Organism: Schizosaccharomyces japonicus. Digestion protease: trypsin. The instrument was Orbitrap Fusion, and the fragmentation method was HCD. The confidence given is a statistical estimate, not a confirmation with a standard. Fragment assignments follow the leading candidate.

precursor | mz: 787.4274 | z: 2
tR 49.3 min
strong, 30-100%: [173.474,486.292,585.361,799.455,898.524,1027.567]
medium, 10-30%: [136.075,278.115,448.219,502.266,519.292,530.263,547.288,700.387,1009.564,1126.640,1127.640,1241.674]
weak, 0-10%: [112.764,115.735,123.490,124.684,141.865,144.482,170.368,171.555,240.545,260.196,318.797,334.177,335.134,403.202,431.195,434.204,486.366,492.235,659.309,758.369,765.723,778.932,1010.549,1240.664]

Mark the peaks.
imm Y	136.075
y2	260.196
int YN	278.115
b3	334.177
int GYN	335.134
b4-NH3	431.195
int GYNV	434.204
b4	448.219
y4	486.292
a5	519.292
b5-NH3	530.263
b5	547.288
y5	585.361
b6-NH3	659.309
y6	700.387
b7-NH3	758.369
y7	799.455
y8	898.524
y9-H2O	1009.564
y9-NH3	1010.549
y9	1027.567
y10	1126.640
y10 13C	1127.640

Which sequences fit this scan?
1. LGYNVEVVDVPELK 99%

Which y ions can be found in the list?
y2, y4, y5, y6, y7, y8, y9 and y10.

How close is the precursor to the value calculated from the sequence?
m/z calculated: 787.4272. Resulting error: +0.2 ppm.